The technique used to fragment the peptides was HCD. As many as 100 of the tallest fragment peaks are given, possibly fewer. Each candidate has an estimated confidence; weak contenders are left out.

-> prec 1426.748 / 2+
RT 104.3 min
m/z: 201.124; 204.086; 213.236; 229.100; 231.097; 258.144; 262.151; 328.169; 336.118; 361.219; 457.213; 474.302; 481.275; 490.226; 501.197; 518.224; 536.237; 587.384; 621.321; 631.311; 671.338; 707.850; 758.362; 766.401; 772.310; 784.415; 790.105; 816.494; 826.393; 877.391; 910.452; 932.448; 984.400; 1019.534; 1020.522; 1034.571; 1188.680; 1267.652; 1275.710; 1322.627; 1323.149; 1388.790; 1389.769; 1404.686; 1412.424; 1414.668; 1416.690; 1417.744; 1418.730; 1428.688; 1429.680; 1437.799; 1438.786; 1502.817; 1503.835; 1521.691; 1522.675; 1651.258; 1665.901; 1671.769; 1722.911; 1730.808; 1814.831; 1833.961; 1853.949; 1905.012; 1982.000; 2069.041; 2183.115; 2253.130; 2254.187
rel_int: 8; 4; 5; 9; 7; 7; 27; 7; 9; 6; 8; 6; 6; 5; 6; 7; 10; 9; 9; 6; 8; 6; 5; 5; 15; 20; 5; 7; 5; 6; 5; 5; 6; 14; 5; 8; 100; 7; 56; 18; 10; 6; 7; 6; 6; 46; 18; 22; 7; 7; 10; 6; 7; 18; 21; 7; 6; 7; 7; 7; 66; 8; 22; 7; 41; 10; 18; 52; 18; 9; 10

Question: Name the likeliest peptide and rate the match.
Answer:
#1 TELQQALSQMGYNLSPQFTQLLVSR	fairly confident, 90%

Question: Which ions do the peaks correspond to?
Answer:
262.151	y_2
361.219	y_3
474.302	y_4
587.384	y_5
816.494	y_7
1188.680	y_10
1275.710	y_11
1388.790	y_12
1502.817	y_13
1665.901	y_14
1722.911	y_15
1853.949	y_16
1982.000	y_17
2069.041	y_18
2253.130	y_20
231.097	b_2
671.338	b_6
784.415	b_7
766.401	b_7-18
1417.744	parent-18(2+)
201.124	internal LS

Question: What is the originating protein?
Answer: Peflin (PEF1, Q9UBV8), residues 204 to 228.

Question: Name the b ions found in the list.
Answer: b2, b6 and b7.

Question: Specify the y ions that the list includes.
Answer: y2, y3, y4, y5, y7, y10, y11, y12, y13, y14, y15, y16, y17, y18 and y20.

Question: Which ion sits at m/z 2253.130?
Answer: That peak, m/z 2253.130, is y_20: the last 20 residues (ALSQMGYNLSPQFTQLLVSR), charge 1+.